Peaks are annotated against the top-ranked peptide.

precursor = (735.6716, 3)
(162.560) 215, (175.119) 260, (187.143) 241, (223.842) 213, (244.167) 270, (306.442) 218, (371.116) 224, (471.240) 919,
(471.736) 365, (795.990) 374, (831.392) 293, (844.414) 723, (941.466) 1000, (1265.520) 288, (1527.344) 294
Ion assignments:
175.119: y1
844.414: y8
941.466: y9
471.240: y9²⁺
831.392: b8-H2O
Putative IDs:
- AFQSAC[+57.0215]ALPSC[+57.0215]APPAPSSTER [toss-up]
Measured neutral mass: 2203.993 Da

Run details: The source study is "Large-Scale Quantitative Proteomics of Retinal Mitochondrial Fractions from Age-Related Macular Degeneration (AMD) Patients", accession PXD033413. Sample species: Homo sapiens. Conditions of this sample: material: retinal pigment epithelium, organelle-enriched fraction; clinical group: no AMD (Minnesota Grading System stage 1). Protease for the digest: trypsin. Spectra were acquired on Orbitrap Fusion Lumos.